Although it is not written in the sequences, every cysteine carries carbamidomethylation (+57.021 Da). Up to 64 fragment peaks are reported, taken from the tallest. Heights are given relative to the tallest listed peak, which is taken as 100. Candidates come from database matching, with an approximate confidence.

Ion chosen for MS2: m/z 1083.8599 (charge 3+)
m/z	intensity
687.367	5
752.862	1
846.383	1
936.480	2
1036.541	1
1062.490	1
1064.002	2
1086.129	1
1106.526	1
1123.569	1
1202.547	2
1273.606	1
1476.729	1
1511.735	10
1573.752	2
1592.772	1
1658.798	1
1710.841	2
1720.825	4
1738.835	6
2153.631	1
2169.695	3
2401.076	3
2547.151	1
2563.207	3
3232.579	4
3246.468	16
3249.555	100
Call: FNVLHWHIVDDQSFPYQSTTFPELSNK (confidence 60%) or anything else (confidence 40%)
Peaks accounted for:
687.367	5	y(6)
752.862	1	b(12)²⁺
846.383	1	?
936.480	2	?
1036.541	1	y(9)
1062.490	1	?
1064.002	2	b(17)²⁺
1086.129	1	?
1106.526	1	y(10)-NH3
1123.569	1	y(10)
1202.547	2	?
1273.606	1	b(21)-NH3²⁺
1476.729	1	?
1511.735	10	y(13)
1573.752	2	b(13)-H2O
1592.772	1	?
1658.798	1	y(14)
1710.841	2	a(14)
1720.825	4	b(14)-H2O
1738.835	6	b(14)
2153.631	1	?
2169.695	3	?
2401.076	3	?
2547.151	1	?
2563.207	3	b(21)
3232.579	4	?
3246.468	16	?
3249.555	100	precursor

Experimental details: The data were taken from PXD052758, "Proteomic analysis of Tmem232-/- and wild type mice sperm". Source species: Mus musculus. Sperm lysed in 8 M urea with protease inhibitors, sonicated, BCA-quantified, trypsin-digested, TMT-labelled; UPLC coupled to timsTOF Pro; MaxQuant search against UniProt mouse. Experimental condition: material: sperm from caudal epididymis; time: 8 weeks old; multiplexed genotypes: Tmem232 knockout and wild type. Digested with trypsin. Instrument for these spectra: timsTOF Pro. Note that fragments of known charge are reported as if singly charged.